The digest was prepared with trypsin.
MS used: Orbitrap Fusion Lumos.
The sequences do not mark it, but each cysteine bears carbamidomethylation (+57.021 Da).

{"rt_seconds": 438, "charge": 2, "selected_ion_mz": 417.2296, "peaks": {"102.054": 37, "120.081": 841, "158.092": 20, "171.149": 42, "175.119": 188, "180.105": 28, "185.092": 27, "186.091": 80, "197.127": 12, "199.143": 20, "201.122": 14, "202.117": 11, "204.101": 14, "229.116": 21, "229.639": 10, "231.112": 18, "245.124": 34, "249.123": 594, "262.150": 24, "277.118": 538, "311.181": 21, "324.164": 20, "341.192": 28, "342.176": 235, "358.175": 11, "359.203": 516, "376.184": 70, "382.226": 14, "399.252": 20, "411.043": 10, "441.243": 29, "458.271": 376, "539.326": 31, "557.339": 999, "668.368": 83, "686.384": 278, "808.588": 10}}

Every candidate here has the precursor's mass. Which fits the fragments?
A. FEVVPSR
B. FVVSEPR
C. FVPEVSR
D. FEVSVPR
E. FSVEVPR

Candidate A.

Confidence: secure, 99%
Labelled peaks:
557.339 → y5+
120.081 → imm(F)
249.123 → a2+
277.118 → b2+
359.203 → y3+
458.271 → y4+
686.384 → y6+
342.176 → y3-NH3+
175.119 → y1+
668.368 → y6-H2O+
376.184 → b3+
171.149 → int VV-CO
102.054 → imm(E)
245.124 → y2-NH3+
539.326 → y5-H2O+
441.243 → y4-NH3+
341.192 → y3-H2O+
185.092 → int PS
262.150 → y2+
229.116 → int EV
158.092 → y1-NH3+
199.143 → int VV
201.122 → int EV-CO
197.127 → int VP
358.175 → b3-H2O+
229.639 → y4++